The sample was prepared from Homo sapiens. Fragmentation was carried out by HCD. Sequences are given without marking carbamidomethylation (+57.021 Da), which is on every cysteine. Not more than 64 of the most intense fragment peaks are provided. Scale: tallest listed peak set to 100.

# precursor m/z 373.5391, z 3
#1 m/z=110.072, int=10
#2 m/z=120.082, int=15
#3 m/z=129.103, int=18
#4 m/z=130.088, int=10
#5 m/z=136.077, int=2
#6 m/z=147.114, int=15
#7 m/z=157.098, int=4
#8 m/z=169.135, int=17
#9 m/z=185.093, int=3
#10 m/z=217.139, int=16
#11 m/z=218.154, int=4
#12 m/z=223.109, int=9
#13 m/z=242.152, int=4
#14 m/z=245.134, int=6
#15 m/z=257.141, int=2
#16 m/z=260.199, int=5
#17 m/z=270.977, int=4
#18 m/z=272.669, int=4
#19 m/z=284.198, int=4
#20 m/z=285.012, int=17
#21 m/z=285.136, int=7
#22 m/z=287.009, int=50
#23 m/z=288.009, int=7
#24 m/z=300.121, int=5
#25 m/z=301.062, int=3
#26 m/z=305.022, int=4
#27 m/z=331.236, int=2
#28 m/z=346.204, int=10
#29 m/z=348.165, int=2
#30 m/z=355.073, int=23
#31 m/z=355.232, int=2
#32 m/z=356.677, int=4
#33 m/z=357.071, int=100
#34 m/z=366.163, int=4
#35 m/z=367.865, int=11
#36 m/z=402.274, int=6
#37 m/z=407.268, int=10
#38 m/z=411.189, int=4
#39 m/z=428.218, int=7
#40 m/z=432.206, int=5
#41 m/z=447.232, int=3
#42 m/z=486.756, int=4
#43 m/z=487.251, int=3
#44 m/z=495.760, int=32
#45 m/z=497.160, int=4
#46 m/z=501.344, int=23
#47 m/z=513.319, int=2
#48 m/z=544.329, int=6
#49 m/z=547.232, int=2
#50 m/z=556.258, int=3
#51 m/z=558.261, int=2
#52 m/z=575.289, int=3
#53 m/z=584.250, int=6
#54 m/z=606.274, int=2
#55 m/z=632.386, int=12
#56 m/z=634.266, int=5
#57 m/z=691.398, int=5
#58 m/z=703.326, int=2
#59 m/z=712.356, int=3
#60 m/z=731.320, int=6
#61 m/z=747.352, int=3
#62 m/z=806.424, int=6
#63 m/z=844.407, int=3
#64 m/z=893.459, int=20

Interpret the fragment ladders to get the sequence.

A precursor at m/z 373.5391 with charge 3+ means a neutral mass of 1117.595 Da.

y-ion series, C-terminus onward, starting at 19.018 (water plus a proton):
y1 147.114: +128.096 = K
y2 260.199: +113.085 = L/I
y3 407.268: +147.069 = F
y4 544.329: +137.061 = H
y5 691.398: +147.069 = F
y6 806.424: +115.026 = D
y7 893.459: +87.035 = S
From the last y ion up to MH+: 225.14 = maybe K + P; order not shown

b ions, from the N-terminus, starting at a proton (1.007):
b? 428.218: +427.211 = a gap, not read here
b? 575.289: +147.071 = F

Together the steps give (225.14 Da)SDFHFLK, with each open stretch written as its mass. L stands for leucine or isoleucine, which have the same mass.

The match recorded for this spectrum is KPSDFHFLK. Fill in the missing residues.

KP weighs 225.148, for the gap of 225.14.
Whole peptide: calculated 1117.592 Da, measured 1117.595.

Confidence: high, 99%
Assigned peaks:
495.760,y8²⁺
893.459,y7
129.103,y1-H2O
147.114,y1
120.082,imm. F
367.865,prec-NH3³⁺
407.268,y3
130.088,y1-NH3
346.204,y5²⁺
110.072,imm. H
428.218,b4
584.250,internal PSDFH
544.329,y4
731.320,internal PSDFHF
806.424,y6
300.121,internal PSD
432.206,internal FHF
691.398,y5
260.199,y2
157.098,b3²⁺
411.189,b4-NH3
272.669,y4²⁺
486.756,b8²⁺
356.677,b6²⁺
447.232,y7²⁺
575.289,b5
487.251,y8-NH3²⁺
348.165,b6-NH3²⁺
558.261,b5-NH3
547.232,internal DFHF